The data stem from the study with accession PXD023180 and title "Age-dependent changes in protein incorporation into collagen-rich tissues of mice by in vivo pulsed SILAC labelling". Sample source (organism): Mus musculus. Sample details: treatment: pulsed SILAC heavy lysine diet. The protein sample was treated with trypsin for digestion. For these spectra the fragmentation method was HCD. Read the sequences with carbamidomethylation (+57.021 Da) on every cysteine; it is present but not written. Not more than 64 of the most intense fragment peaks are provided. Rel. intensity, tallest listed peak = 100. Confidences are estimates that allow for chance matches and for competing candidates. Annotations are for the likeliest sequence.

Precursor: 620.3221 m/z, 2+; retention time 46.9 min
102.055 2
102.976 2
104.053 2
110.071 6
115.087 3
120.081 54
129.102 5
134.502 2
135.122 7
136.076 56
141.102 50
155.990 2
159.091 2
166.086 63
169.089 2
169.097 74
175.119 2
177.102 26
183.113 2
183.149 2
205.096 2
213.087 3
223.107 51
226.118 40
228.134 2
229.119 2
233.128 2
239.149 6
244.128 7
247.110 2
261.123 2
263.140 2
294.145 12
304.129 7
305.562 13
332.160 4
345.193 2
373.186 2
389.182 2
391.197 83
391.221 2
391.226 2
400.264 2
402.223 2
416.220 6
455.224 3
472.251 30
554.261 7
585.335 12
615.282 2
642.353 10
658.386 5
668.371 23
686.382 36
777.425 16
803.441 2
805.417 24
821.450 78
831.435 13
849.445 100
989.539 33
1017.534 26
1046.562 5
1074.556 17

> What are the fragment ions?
[(166.09, "y1 +F"), (223.11, "y2 +G"), (294.15, "y3 +A"), (391.20, "y4 +P"), (554.26, "y5 +Y"), (472.25, "b4"), (585.34, "b5 +I"), (686.38, "b6 +T"), (849.45, "b7 +Y"), (1017.53, "b9 +PA"), (1074.56, "b10 +G"), (205.10, "y2-H2O"), (373.19, "y4-H2O"), (239.15, "b2-NH3"), (455.22, "b4-NH3"), (668.37, "b6-H2O"), (831.44, "b7-H2O"), (416.22, "b7-H2O 2+"), (658.39, "a6"), (821.45, "a7"), (989.54, "a9"), (1046.56, "a10"), (141.10, "internal PA-CO"), (169.10, "internal PA"), (226.12, "internal PAG"), (229.12, "internal DI"), (233.13, "internal YP-CO"), (261.12, "internal YP"), (332.16, "internal YPA"), (389.18, "internal YPAG"), (120.08, "imm. F"), (136.08, "imm. Y")]

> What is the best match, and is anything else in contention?
VRTDITYPAGF, 0.99

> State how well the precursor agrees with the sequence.
The calculated value is m/z 620.3220, and the resulting error is +0.1 ppm.

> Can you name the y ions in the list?
y1, y2, y3, y4 and y5.

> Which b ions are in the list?
b4, b5, b6, b7, b9 and b10.

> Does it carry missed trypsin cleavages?
Cleavage did not occur after R2; the total is 1.